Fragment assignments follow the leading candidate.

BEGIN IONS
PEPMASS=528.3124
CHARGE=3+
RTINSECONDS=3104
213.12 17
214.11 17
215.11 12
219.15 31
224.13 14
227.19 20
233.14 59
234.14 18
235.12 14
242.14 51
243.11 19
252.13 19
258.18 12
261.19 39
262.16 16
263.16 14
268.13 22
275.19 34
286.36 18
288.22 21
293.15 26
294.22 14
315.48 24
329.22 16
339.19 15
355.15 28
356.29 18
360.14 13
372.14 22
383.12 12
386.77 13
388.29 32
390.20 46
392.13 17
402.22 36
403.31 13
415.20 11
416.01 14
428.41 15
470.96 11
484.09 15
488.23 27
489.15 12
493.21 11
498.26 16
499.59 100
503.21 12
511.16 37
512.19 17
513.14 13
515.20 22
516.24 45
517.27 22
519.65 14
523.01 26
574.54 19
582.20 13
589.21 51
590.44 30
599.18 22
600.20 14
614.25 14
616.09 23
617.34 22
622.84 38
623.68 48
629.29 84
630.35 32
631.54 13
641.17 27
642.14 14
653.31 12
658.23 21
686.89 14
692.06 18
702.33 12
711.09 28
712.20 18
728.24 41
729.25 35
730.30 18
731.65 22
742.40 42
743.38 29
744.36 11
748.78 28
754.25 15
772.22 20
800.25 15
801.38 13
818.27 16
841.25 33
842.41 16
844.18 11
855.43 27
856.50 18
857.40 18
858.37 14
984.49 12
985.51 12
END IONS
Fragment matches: {"y2 +KK": 275.19, "y3 +I": 388.29, "y4 +Q": 516.24, "y5 +L": 629.29, "y6 +L": 742.40, "y7 +L": 855.43, "y7^2": 428.41, "y8 +E": 984.49, "y9^2 +Y": 574.54, "y10^2 +P": 622.84, "y12^2 +GA": 686.89, "b3 +N(-nh3)LG": 268.13, "b6 +APY": 599.18, "b7 +E": 728.24, "b8 +L": 841.25, "y4-H2O": 498.26, "b6-NH3": 582.20, "b11-H2O^2": 589.21, "y5 isotope": 630.35, "b8 isotope": 842.41, "y7 isotope": 856.50}
Putative peptide: N(-nh3)LGAPYELLLQIKK [probable]
Mods: ammonia loss on N1
Molecular formula: C75H123N17O20
Monoisotopic mass: 1581.9130 Da
Precursor mass error: +1.5 ppm
Share of listed intensity explained: 27%
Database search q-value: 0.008
From protein: Pyridoxal 5'-phosphate synthase subunit PdxS (pdxS, P37527)
Neutral mass: 1581.915 Da

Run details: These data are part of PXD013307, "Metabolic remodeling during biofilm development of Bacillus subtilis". Sample organism: Bacillus subtilis subsp. subtilis NCIB 3610 = ATCC 6051 = DSM 10. The sample: strain: NCIB 3610; material: pellicle biofilm cells; time: 28 h. Proteolysis: trypsin. Spectra were acquired by HCD fragmentation. Expect fragment mass errors of up to 0.5 m/z.